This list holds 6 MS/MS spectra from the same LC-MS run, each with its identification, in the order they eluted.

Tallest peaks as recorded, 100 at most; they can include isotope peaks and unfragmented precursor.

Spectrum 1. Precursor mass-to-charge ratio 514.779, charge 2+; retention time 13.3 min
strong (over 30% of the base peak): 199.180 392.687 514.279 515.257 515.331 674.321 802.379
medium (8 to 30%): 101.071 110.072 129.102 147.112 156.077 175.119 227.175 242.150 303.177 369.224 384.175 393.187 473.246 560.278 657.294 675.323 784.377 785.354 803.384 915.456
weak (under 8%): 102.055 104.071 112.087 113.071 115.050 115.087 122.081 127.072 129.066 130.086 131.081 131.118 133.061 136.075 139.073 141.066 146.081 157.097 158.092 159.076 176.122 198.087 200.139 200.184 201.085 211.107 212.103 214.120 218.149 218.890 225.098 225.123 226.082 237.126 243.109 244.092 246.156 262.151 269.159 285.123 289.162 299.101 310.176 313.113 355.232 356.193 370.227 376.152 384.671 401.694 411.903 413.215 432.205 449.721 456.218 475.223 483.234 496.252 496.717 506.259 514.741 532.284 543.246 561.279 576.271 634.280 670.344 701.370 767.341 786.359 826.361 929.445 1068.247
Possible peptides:
#1 IIQNSPNSR, probability 0.99
Formula: C42H73N15O15
Monoisotopic mass: 1027.5411 Da
Intensity explained: 51%
Precursor neutral mass: 1027.543 Da
Stretches of unproven order: P6-N7
Ions assigned: y1 = 175.119; y2 = 262.151; y4 = 473.246; y4++ = 237.126; y5 = 560.278; y6 = 674.321; y7 = 802.379; y7++ = 401.694; y8 = 915.456; b2 = 227.175; b3 = 355.232; y1-NH3 = 158.092; y4-NH3 = 456.218; y5-NH3 = 543.246; y6-NH3 = 657.294; y7-NH3 = 785.354; y7-H2O++ = 392.687; y8-NH3++ = 449.721; a2 = 199.180; prec-NH3++ = 506.259; internal PN = 212.103; internal IQ = 242.150; internal QN = 243.109; internal IQN = 356.193; imm. Q = 101.071; imm. R-NH3 = 112.087; y1 iso1 = 176.122; a2 iso1 = 200.184; y7-H2O++ iso1 = 393.187; y5 iso1 = 561.279; y6 iso1 = 675.323; y7-NH3 iso1 = 786.359; y7 iso1 = 803.384

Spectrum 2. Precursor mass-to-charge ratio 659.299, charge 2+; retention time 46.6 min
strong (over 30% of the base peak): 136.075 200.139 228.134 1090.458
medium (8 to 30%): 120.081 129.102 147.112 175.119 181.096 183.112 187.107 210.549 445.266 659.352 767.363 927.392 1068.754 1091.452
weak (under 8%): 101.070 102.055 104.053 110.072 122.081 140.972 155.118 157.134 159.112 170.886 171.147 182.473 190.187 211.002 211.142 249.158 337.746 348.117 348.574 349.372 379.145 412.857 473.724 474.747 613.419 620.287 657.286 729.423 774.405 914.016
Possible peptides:
#1 NIYC[+57.0215]FSNQSGK, probability 0.90
Formula: C56H84N16O19S
Monoisotopic mass: 1316.5819 Da
Intensity explained: 55%
Precursor neutral mass: 1316.583 Da
Stretches of unproven order: N1-I2, F5-G10
Ions assigned: y1 = 147.112; y7 = 767.363; y8 = 927.392; y9 = 1090.458; b2 = 228.134; y1-H2O = 129.102; y2-NH3 = 187.107; a2 = 200.139; imm. Q = 101.070; imm. F = 120.081; imm. Y = 136.075; y9 iso1 = 1091.452

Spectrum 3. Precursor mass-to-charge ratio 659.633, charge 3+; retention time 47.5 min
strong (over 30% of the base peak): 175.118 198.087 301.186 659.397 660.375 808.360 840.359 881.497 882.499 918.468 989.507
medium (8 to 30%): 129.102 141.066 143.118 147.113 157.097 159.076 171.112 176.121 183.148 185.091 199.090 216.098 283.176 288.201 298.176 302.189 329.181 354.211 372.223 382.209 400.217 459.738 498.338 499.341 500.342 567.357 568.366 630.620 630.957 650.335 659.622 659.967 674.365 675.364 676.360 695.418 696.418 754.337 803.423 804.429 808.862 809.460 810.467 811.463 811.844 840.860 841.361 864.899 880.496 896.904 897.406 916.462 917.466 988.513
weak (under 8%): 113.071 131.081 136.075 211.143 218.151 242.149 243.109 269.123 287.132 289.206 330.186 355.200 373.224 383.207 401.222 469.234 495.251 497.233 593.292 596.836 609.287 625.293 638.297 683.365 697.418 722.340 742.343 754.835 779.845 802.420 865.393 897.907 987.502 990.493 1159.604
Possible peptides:
#1 SPLGDEEGDRVEQAEM[+15.9949]AK, probability 0.99
Formula: C79H129N23O34S
Monoisotopic mass: 1975.8793 Da
Intensity explained: 31%
Precursor neutral mass: 1975.877 Da
Stretches of unproven order: G8-A14, E15-M16
Ions assigned: y1 = 147.113; y2 = 218.151; y11++ = 625.293; y13++ = 754.337; y14++ = 811.844; y15++ = 840.359; y16++ = 896.904; y17+++ = 630.620; b2 = 185.091; b3 = 298.176; b4 = 355.200; b14++ = 742.343; y1-H2O = 129.102; y3-CH4SO = 301.186; y11-CH4SO++ = 593.292; y13-CH4SO++ = 722.340; y14-CH4SO++ = 779.845; y15-CH4SO++ = 808.360; y16-CH4SO++ = 864.899; a2 = 157.097; prec-CH4SO+++ = 638.297; y3-CH4SO iso1 = 302.189; y17+++ iso1 = 630.957; y13++ iso1 = 754.835; y15-CH4SO++ iso1 = 808.862; y15++ iso1 = 840.860; y15++ iso2 = 841.361; y16++ iso1 = 897.406; y16++ iso2 = 897.907

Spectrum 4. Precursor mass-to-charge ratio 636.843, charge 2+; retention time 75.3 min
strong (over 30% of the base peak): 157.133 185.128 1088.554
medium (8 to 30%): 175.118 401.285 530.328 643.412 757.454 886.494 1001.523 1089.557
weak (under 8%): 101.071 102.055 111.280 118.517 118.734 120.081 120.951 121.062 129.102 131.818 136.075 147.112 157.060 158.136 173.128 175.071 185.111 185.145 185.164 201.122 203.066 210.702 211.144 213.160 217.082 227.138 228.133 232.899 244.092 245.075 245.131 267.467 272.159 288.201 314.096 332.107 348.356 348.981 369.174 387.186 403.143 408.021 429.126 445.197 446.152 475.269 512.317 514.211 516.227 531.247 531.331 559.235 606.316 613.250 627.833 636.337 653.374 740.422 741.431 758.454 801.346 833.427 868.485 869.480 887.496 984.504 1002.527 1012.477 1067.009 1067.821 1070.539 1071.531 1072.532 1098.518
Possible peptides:
#1 AISDENLELLR, probability 0.99
Formula: C54H93N15O20
Monoisotopic mass: 1271.6721 Da
Intensity explained: 88%
Protein: Chaperonin-like RbcX protein (AXG93_4360s1180, A0A176W1C3)
Precursor neutral mass: 1271.671 Da
Stretches of unproven order: A1-I2
Ions assigned: y1 = 175.118; y2 = 288.201; y3 = 401.285; y4 = 530.328; y5 = 643.412; y6 = 757.454; y7 = 886.494; y8 = 1001.523; y9 = 1088.554; b2 = 185.128; b3 = 272.159; b4 = 387.186; b5 = 516.227; y4-H2O = 512.317; y6-NH3 = 740.422; y7-H2O = 868.485; y8-NH3 = 984.504; y9-H2O = 1070.539; b4-H2O = 369.174; b6-NH3 = 613.250; a2 = 157.133; prec-H2O++ = 627.833; internal IS-CO = 173.128; internal SD-CO = 175.071; internal IS = 201.122; internal SD = 203.066; internal DE-CO = 217.082; internal NL = 228.133; internal EN = 244.092; internal DE = 245.075; internal SDE-H2O = 314.096; internal SDE = 332.107; internal SDEN = 446.152; imm. E = 102.055; a2 iso1 = 158.136; y4 iso1 = 531.331; y6-NH3 iso1 = 741.431; y6 iso1 = 758.454; y7 iso1 = 887.496; y8 iso1 = 1002.527; y9 iso1 = 1089.557

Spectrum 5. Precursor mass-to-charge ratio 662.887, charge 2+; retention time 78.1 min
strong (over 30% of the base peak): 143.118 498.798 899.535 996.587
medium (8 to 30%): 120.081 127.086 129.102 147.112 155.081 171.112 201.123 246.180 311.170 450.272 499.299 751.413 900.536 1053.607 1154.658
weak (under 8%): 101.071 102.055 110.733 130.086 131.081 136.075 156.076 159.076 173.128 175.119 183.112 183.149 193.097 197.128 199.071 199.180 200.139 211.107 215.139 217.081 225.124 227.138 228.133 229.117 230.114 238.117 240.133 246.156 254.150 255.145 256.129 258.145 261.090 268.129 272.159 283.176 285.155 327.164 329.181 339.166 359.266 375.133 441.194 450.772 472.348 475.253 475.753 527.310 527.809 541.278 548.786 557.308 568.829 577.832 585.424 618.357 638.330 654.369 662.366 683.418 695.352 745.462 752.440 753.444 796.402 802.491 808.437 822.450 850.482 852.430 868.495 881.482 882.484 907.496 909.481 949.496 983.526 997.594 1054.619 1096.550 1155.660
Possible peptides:
#1 AVTGPPGC[+57.0215]LLIVK, probability 0.99
Formula: C60H105N15O16S
Monoisotopic mass: 1323.7584 Da
Intensity explained: 75%
Protein: 3,4-dihydroxy-2-butanone kinase (AXG93_3415s1380, A0A176WEB1)
Precursor neutral mass: 1323.759 Da
Stretches of unproven order: A1-V2, C8-L9
Ions assigned: y1 = 147.112; y2 = 246.180; y3 = 359.266; y4 = 472.348; y6 = 745.462; y7 = 802.491; y8 = 899.535; y8++ = 450.272; y9 = 996.587; y9++ = 498.798; y10 = 1053.607; y10++ = 527.310; y11 = 1154.658; y11++ = 577.832; b2 = 171.112; b3 = 272.159; b4 = 329.181; y1-H2O = 129.102; y1-NH3 = 130.086; y11-H2O++ = 568.829; y12-H2O++ = 618.357; b3-H2O = 254.150; b4-H2O = 311.170; a2 = 143.118; prec-NH3++ = 654.369; internal GP-CO = 127.086; internal TG-CO = 131.081; internal GP = 155.081; internal TG = 159.076; internal VT-CO = 173.128; internal VT-H2O = 183.112; internal VT = 201.123; internal TGP-H2O = 238.117; internal VTG-H2O = 240.133; internal TGP = 256.129; internal VTG = 258.145; internal PGC[+57.0215]LL = 541.278; internal PPGC[+57.0215]LL = 638.330; y8++ iso1 = 450.772; y9++ iso1 = 499.299; y10++ iso1 = 527.809; y8 iso1 = 900.536; y9 iso1 = 997.594; y10 iso1 = 1054.619; y11 iso1 = 1155.660

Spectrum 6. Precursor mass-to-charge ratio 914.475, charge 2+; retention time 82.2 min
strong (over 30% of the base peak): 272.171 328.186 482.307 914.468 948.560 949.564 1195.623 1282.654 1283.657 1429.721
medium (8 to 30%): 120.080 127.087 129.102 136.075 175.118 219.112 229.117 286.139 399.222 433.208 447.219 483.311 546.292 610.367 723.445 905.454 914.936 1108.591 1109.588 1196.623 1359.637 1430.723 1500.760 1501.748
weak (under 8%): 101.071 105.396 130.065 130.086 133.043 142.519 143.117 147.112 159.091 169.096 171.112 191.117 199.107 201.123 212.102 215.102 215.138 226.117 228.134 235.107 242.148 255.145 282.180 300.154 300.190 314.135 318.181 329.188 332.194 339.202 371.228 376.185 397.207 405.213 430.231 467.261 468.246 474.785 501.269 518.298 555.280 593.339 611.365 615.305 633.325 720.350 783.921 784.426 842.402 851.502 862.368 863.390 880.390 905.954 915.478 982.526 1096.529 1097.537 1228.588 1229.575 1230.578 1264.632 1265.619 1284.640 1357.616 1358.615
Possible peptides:
#1 LDVAFSSC[+57.0215]PQLQPLPR, probability 0.99
Formula: C81H130N22O24S
Monoisotopic mass: 1826.9349 Da
Intensity explained: 79%
Protein: Sec23/Sec24 trunk domain-containing protein (AXG93_4601s1180, A0A176VYY2)
Precursor neutral mass: 1826.935 Da
Stretches of unproven order: L1-D2, P13-L14
Ions assigned: y1 = 175.118; y2 = 272.171; y4 = 482.307; y5 = 610.367; y6 = 723.445; y7 = 851.502; y8 = 948.560; y8++ = 474.785; y9 = 1108.591; y10 = 1195.623; y11 = 1282.654; y12 = 1429.721; y13 = 1500.760; b2 = 229.117; b3 = 328.186; b4 = 399.222; b5 = 546.292; b6 = 633.325; b7 = 720.350; b8 = 880.390; y2-NH3 = 255.145; y5-NH3 = 593.339; y11-H2O = 1264.632; y11-NH3 = 1265.619; b6-H2O = 615.305; b8-H2O = 862.368; a2 = 201.123; a3 = 300.190; a4 = 371.228; a5 = 518.298; prec++ = 914.468; internal VA-CO = 143.117; internal VA = 171.112; internal AF-CO = 191.117; internal DV = 215.102; internal AF = 219.112; internal PQ = 226.117; internal FS = 235.107; internal QL = 242.148; internal DVA = 286.139; internal VAF = 318.181; internal PQL = 339.202; internal VAFS = 405.213; internal DVAF = 433.208; internal PQLQ = 467.261; imm. Q = 101.071; imm. F = 120.080; imm. C(cam) = 133.043; b3 iso1 = 329.188; y4 iso1 = 483.311; y5 iso1 = 611.365; y8 iso1 = 949.564; y9 iso1 = 1109.588; y10 iso1 = 1196.623; y11 iso1 = 1283.657; y12 iso1 = 1430.723

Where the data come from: Sample species: Marchantia polymorpha. Digestion: trypsin. MS/MS on Q Exactive Plus, fragmentation by HCD.